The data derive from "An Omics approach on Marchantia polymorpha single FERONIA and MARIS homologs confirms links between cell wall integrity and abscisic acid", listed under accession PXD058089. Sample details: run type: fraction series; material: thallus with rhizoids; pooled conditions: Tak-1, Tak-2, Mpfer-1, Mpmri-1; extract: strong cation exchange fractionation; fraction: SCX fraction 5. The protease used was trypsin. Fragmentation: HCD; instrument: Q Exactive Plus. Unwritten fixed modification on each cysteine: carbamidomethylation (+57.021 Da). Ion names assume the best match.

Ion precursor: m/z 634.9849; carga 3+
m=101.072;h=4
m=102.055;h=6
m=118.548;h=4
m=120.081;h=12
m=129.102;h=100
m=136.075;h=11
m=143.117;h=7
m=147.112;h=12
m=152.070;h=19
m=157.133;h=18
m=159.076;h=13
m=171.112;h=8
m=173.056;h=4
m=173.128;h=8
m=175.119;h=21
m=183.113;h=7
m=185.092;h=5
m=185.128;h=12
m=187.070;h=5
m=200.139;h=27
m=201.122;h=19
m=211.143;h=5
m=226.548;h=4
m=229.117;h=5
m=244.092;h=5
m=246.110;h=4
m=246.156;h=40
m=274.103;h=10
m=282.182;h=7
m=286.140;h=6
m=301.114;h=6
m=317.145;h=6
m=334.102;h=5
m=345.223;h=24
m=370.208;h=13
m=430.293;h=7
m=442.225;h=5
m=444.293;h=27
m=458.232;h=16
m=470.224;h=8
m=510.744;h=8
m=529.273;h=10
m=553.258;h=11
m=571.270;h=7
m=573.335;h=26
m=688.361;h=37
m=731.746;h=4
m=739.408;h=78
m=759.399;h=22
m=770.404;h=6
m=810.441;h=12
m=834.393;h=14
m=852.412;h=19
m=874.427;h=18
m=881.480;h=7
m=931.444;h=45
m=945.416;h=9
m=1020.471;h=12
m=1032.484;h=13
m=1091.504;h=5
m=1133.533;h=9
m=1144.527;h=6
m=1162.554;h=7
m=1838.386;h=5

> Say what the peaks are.
immonium E = 102.055, y1 = 175.119, b2-NH3 = 183.113, b2 = 200.139, GDA internal = 244.092, y2 = 246.156, N(+0.98)GT internal = 274.103, y3 = 345.223, y4 = 444.293, PN(+0.98)GTV internal = 470.224, b6-NH3 = 553.258, PN(+0.98)GTVT internal = 571.270, y5 = 573.335, y6 = 688.361, y7 = 759.399, b8 = 770.404, y17 2+ = 852.412, y8 = 874.427, y9 = 931.444, y10 = 1032.484, y11 = 1133.533

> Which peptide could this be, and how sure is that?
AKPN(+0.98)GTVTTTGDADEVVAR (0.85) or none of these (0.15)

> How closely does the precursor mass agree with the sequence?
That is an error of -0.1 ppm, since the calculated m/z is 634.9850.

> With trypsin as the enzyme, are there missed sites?
No missed cleavages.

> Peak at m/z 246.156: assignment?
Assignment for m/z 246.156: y2, i.e. the last 2 residues (AR), charge 1+.

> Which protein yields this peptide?
Protein kinase domain-containing protein (AXG93_3271s1050, A0A176VPD0), residues 65 to 83; the same sequence is also encoded elsewhere (other genes: 1).